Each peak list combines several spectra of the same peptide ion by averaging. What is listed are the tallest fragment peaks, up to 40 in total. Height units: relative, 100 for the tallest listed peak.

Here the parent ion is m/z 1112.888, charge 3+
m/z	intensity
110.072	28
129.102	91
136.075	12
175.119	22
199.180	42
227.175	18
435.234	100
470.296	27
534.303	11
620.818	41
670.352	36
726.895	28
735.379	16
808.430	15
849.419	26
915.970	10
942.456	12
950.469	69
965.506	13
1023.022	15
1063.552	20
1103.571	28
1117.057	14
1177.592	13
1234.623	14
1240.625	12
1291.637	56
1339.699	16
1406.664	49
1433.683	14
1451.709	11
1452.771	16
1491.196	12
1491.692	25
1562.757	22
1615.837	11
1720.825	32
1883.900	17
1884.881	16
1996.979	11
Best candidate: ILKDYGNEAVHVLYGTGVDGGN(deam)ITNSNVPYR
Match confidence: 99%
Formula: C147H226N40O49 | Calculated mass: 3335.6422 Da | Bonds covered: 18 of 30 | Protein match: Probable dimethyl sulfoxide reductase chain YnfF (ynfF, P77783) | Species: Escherichia coli | Stretches of unproven order: Y5-V10, G15-G17, G20-N22, S26-N27, P29-Y30
Matched peaks: 110.072 is immonium H | 136.075 is immonium Y | 175.119 is y1 | 199.180 is a2 | 227.175 is b2 | 435.234 is y3 | 470.296 is b4 | 534.303 is y4 | 620.818 is b11(2+) | 670.352 is b12(2+) | 726.895 is b13(2+) | 735.379 is y6 | 808.430 is b14(2+) | 849.419 is y7 | 915.970 is b17(2+) | 950.469 is y8 | 965.506 is b18(2+) | 1023.022 is b19(2+) | 1063.552 is y9 | 1103.571 is b10 | 1240.625 is b11 | 1339.699 is b12 | 1451.709 is b28(2+) | 1452.771 is b13 | 1491.692 is y28(2+) | 1615.837 is b14 | 1884.881 is y18

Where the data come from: In terms of species, the sample is from Escherichia coli. Fragmentation technique: HCD.